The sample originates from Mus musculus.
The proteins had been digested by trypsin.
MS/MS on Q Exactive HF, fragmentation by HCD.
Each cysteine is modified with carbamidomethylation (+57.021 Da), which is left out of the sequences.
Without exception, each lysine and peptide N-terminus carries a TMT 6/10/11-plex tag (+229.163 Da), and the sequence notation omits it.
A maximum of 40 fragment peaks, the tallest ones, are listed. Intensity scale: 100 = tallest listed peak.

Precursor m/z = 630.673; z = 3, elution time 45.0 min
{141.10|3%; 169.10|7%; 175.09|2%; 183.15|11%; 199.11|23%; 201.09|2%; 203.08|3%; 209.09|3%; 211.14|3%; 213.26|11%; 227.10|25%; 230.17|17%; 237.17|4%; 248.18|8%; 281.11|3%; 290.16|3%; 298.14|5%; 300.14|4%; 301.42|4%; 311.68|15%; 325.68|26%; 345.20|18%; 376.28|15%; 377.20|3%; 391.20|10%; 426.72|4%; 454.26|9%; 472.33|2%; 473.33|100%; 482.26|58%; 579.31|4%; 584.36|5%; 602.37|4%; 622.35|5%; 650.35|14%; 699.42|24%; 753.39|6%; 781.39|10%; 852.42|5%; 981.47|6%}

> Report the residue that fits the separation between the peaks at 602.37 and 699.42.
Gap 97.05: proline (P), residue mass 97.05.

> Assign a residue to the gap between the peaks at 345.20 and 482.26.
Spacing 137.06 -> histidine (H), residue mass 137.06.

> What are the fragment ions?
376.28 → y1 +K
473.33 → y2 +P
237.17 → y2++
602.37 → y3 +E
699.42 → y4 +P
345.20 → b1 +D
482.26 → b2 +H
579.31 → b3 +P
290.16 → b3++
650.35 → b4 +A
325.68 → b4++
781.39 → b5 +M
391.20 → b5++
852.42 → b6 +A
426.72 → b6++
981.47 → b7 +E
584.36 → y3-H2O
454.26 → a2
622.35 → a4
753.39 → a5
141.10 → PA-CO internal
169.10 → PA internal
175.09 → AM-CO internal
183.15 → PL-CO internal
199.11 → EP-CO internal
201.09 → AE internal
203.08 → AM internal
209.09 → EP-H2O internal
211.14 → PL internal
227.10 → EP internal
298.14 → AEP internal
300.14 → PAM internal
230.17 → cleaved tag

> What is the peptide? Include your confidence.
DHPAMAEPLPEPK, probability 90%

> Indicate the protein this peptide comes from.
Ras/Rap GTPase-activating protein SynGAP (Syngap1, F6SEU4), residues 1273 to 1285.

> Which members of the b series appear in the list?
b1, b2, b3, b4, b5, b6 and b7.

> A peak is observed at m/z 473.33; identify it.
Peak m/z 473.33 -> y2: the last 2 residues (PK), charge 1+.